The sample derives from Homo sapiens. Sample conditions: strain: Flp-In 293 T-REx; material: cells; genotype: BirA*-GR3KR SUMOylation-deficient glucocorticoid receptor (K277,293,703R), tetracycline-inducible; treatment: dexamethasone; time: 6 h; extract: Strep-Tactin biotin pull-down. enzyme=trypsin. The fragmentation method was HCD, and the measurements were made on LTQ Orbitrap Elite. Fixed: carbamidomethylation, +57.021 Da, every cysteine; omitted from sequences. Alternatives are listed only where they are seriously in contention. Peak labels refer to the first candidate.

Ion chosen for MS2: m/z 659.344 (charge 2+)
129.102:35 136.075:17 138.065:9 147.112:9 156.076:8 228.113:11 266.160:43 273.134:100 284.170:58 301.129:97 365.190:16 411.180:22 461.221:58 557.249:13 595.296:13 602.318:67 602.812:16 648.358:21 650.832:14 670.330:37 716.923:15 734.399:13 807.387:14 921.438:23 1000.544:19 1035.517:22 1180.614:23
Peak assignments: 129.102 = y1-H2O, 136.075 = imm(Y), 147.112 = y1, 266.160 = y2-H2O, 273.134 = a2, 284.170 = y2, 301.129 = b2, 365.190 = internal LHN, 411.180 = b3-H2O, 461.221 = b7++, 557.249 = b4, 648.358 = y5, 650.832 = parent-NH3++, 670.330 = b5, 807.387 = b6, 921.438 = b7, 1000.544 = y8-NH3, 1180.614 = y9
Interpretation: HYQQLHNIHK (confidence 0.99)
PTMs: none | Calculated mass: 1316.6738 Da | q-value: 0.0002 | Observed mass: 1316.673 Da | Order not shown by the fragments: none